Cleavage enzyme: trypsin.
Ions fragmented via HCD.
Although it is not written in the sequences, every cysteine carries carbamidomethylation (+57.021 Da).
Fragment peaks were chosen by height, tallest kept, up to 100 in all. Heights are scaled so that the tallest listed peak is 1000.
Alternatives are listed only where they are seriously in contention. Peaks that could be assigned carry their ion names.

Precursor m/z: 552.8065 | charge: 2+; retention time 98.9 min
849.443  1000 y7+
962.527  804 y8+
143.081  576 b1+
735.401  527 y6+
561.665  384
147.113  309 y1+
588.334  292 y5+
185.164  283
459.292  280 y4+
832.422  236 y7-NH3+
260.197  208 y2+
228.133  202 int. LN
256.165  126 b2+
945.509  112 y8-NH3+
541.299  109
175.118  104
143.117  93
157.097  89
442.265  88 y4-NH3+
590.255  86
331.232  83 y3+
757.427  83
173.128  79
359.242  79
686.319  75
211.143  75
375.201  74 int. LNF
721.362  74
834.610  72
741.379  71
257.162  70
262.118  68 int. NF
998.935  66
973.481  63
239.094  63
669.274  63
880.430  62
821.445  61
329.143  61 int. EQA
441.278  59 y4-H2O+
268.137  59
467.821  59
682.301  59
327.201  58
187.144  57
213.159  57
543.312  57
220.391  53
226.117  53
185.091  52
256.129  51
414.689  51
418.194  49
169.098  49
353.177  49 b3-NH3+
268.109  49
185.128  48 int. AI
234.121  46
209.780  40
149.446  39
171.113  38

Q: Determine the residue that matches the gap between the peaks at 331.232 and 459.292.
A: Gap of 128.060 observed, consistent with residue mass 128.059 for glutamine (Q).

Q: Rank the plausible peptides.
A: [+43.0058]-VLNFEQAIK - confident